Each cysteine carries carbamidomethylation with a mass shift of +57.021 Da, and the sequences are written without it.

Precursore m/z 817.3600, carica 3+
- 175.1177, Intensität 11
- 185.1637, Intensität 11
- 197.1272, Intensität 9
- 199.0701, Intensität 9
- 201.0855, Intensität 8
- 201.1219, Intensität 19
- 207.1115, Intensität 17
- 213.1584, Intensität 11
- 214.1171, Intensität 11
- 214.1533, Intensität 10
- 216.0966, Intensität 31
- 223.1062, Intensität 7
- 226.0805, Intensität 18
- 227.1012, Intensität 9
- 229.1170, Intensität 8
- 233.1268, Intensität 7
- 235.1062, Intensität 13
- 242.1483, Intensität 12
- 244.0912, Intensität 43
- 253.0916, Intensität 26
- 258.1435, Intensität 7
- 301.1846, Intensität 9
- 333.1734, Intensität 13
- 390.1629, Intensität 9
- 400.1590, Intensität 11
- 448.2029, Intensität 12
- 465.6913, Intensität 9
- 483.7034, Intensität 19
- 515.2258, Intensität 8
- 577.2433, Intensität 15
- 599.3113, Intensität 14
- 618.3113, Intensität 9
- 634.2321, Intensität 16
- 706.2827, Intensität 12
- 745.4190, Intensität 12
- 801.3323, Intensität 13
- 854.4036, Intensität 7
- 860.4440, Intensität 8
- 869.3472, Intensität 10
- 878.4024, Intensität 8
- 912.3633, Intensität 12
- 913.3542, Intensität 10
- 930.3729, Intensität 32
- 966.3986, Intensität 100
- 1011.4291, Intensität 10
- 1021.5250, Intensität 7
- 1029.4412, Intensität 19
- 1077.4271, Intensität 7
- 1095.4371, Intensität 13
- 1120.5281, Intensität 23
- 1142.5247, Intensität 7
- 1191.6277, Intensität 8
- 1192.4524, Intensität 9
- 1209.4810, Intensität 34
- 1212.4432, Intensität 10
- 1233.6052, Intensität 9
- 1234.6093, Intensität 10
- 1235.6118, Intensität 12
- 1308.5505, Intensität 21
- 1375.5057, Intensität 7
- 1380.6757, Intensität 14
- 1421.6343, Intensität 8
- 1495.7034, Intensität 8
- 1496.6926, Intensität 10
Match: DQTGGGEGVEVLVNEPYEEDGEK - fair; or NETGGGDGIEVLVNEPYEEDGEK - speculative
Precursor neutral mass: 2449.058 Da
Peak labels (first sequence): y8 (966.3986), b2 (244.0912), y10 (1209.4810), b10 (930.3729), a2 (216.0966), y11 (1308.5505), b11 (1029.4412), y8++ (483.7034), int VE-CO (201.1219), b2-H2O (226.0805), int PYEED (634.2321), y5 (577.2433), b9 (801.3323), y9 (1095.4371), y3 (333.1734), y6 (706.2827), y4 (448.2029), b10-H2O (912.3633), int VN (214.1171), int VL-CO (185.1637), int VL (213.1584), y7 (869.3472), b10-NH3 (913.3542), b11-H2O (1011.4291), y10-NH3 (1192.4524), int EP (227.1012), int EPY (390.1629), y12 (1421.6343), int VE (229.1170), b12 (1142.5247), y9-H2O (1077.4271), y2-H2O (258.1435)

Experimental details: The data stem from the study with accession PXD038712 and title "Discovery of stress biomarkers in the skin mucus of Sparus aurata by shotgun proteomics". This sample is of Sparus aurata origin. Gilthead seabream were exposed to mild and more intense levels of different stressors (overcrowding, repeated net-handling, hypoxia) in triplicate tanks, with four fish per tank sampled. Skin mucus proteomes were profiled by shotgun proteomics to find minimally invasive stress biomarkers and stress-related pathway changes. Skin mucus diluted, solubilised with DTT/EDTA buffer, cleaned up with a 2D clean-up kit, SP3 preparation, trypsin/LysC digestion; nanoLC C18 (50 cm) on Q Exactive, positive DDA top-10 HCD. Conditions of this sample: material: skin mucus; treatment: hypoxia. Enzyme used for proteolysis: trypsin. Instrument used: Q Exactive.